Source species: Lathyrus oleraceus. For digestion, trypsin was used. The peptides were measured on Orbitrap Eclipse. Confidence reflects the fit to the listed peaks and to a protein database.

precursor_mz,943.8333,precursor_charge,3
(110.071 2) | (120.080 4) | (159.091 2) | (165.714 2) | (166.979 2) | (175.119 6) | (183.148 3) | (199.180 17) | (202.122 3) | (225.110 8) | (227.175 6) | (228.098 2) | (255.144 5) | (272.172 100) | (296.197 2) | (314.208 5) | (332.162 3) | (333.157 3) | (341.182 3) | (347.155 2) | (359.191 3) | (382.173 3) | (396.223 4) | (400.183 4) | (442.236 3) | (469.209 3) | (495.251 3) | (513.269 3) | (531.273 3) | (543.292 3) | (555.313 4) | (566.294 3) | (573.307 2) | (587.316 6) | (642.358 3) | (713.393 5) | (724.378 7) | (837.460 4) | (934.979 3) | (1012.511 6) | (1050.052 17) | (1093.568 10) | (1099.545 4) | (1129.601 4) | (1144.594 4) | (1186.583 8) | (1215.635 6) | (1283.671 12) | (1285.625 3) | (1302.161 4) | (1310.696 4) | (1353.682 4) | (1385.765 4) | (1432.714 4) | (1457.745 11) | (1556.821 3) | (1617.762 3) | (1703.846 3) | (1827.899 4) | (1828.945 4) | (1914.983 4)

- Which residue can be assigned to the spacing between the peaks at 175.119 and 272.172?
  Taking the difference yields 97.053, in agreement with proline (P), residue mass 97.053.

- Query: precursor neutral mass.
  Subtract 1.00728 from the m/z and multiply the result by 3: 2828.478 Da.

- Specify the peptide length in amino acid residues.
  Its length is 27 residues.

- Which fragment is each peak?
  y1	175.12
y2	272.17
y5	587.32
y6	724.38
y7	837.46
y9++	543.29
y11	1283.67
y13	1457.75
y14	1556.82
y19++	1050.05
y20++	1093.57
y25++	1302.16
b2	227.18
b3	314.21
y2-NH3	255.14
y12-NH3	1353.68
b3-H2O	296.20
b6-H2O	555.31
b19-NH3	1828.95
a2	199.18
GQF internal	333.16
SSAT internal	347.16
ISSA internal	359.19
PIGQ internal	396.22
PIGQFV internal	642.36
immonium H	110.07
immonium F	120.08

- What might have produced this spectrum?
  LISSATASPIGQFVSSPTTFLHSIDPR
Est. probability: 0.99

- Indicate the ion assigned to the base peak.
  Peak m/z 272.172 -> y2: the last 2 residues (PR), charge 1+.